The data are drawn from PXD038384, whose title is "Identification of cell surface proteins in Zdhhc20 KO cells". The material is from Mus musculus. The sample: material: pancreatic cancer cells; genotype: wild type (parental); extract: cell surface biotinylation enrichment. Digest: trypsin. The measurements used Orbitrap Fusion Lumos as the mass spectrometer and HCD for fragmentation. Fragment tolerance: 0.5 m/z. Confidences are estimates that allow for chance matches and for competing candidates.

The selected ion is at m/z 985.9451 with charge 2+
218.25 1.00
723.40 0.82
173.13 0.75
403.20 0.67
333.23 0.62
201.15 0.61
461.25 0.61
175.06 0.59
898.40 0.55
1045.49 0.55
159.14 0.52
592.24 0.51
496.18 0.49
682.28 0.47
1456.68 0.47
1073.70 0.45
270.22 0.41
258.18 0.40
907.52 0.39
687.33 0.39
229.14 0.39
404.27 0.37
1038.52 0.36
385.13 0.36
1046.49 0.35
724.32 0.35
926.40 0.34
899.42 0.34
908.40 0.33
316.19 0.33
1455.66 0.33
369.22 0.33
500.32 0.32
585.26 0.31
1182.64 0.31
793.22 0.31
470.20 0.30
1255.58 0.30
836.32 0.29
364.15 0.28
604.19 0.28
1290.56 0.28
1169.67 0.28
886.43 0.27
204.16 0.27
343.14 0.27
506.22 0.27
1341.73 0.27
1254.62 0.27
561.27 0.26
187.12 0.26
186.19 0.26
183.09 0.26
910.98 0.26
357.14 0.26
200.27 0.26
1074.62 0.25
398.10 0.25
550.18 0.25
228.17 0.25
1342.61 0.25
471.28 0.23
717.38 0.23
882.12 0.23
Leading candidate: SSLDLNSSEMAIMMGADAK (very strong, 99%)
Chemical formula: C79H135N21O31S3; Calculated mass: 1969.8795 Da; Precursor error: -2.0 ppm; Explained intensity: 37%; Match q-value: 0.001; From protein: DENN domain-containing protein 4C (Dennd4c, A6H8H2); Position in protein: 1057-1075; Protein's organism: Mus musculus; Order not fixed by the main ion series: L3-D4, S8-E9, A18-K19
Fragment annotation: y2+ 218.25, y3+ 333.23, y4+ 404.27, y5+ 461.25, y6+ 592.24, y7+ 723.40, y8+ 836.32, y9+ 907.52, y10+ 1038.52, y12+ 1254.62, y13+ 1341.73, y14+ 1455.66, b2+ 175.06, b4+ 403.20, b7+ 717.38, y2-H2O+ 200.27, b3-H2O+ 270.22, b4-H2O+ 385.13, y7+ 13C 724.32, y13+ 13C 1342.61